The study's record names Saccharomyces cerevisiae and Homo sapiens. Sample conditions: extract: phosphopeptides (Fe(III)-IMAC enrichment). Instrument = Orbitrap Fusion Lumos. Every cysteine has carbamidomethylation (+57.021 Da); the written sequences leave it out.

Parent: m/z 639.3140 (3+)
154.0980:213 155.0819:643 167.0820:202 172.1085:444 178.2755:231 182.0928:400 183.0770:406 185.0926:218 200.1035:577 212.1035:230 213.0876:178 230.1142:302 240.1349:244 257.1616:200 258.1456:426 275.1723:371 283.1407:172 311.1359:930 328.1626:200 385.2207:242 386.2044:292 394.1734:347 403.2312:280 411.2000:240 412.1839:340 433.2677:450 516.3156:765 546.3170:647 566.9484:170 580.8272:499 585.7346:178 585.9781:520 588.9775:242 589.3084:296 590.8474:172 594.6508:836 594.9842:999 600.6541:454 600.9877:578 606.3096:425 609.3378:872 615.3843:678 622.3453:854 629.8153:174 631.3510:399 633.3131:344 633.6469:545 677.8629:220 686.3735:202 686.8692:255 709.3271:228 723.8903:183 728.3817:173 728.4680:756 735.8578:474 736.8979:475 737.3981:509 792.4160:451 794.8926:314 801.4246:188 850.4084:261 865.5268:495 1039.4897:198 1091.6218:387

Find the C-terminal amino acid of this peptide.
Lysine (K)

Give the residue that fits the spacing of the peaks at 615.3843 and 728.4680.
The step is 113.0837; leucine or isoleucine (L/I) has residue mass 113.0841 and matches it.

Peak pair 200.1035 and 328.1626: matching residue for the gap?
The separation is 128.0591, consistent with glutamine (Q) at residue mass 128.0586.

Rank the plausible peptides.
{"QAQTQTS[+79.9663]PEHLVLQQK": 0.99}

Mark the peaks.
172.1085 a2 | 182.0928 b2-H2O | 183.0770 b2-NH3 | 200.1035 b2 | 212.1035 internal QT-H2O | 230.1142 internal QT | 257.1616 y2-H2O | 258.1456 y2-NH3 | 275.1723 y2 | 311.1359 b3-NH3 | 328.1626 b3 | 385.2207 y3-H2O | 386.2044 y3-NH3 | 403.2312 y3 | 411.2000 b4-H2O | 412.1839 b4-NH3 | 433.2677 y7++ | 516.3156 y4 | 546.3170 y9++ | 580.8272 y10-H3PO4++ | 585.7346 b10-H2O++ | 615.3843 y5 | 629.8153 y10++ | 631.3510 y11-H3PO4++ | 633.3131 prec-H2O+++ | 633.6469 prec-NH3+++ | 728.4680 y6 | 735.8578 y12-NH3++ | 794.8926 y13++ | 850.4084 y14-NH3++ | 865.5268 y7 | 1091.6218 y9

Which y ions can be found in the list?
y2, y3, y4, y5, y6, y7, y9, y10 and y13.

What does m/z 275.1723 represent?
The annotation at m/z 275.1723 is y2, which stands for the last 2 residues (QK), charge 1+.

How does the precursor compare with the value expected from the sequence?
Compared with the calculated m/z (639.3140), the error amounts to +0.1 ppm.